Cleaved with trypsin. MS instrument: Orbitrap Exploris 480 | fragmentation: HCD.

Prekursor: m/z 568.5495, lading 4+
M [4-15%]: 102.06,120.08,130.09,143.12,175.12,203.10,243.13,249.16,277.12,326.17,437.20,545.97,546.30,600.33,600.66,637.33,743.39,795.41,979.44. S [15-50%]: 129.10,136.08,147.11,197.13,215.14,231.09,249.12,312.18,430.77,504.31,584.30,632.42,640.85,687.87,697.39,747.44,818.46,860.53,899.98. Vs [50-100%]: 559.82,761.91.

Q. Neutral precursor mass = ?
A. Computed: 2270.169 Da. Method: (m/z − 1.00728) × 4.

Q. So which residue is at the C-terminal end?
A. R, arginine.

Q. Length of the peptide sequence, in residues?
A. It has 18 residues.

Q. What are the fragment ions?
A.
y1 +R: 175.12
y2 +H: 312.18
y9²⁺: 584.30
y10²⁺ +L: 640.85
y11²⁺ +L: 697.39
y12²⁺ +E: 761.91
y13²⁺ +L: 818.46
y13³⁺: 545.97
y14²⁺ +Y: 899.98
y14³⁺: 600.33
b2 +EL: 243.13
b3-H2O: 326.17
a1: 102.06
a2: 215.14
imm Y: 136.08
y13³⁺ M+1: 546.30

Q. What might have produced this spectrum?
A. ELTEYLELLEQAKQRDHR
Est. probability: 99%

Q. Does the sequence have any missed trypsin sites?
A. It contains 2, located after K13 and R15.

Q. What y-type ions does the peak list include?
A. y1, y2, y9, y10, y11, y12, y13 and y14.

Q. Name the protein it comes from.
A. Threonine--tRNA ligase (thrS, F0RHF8, Cellulophaga lytica), residues 228 to 245.

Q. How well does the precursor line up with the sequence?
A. theoretical_mz=568.5487; error=+1.5 ppm.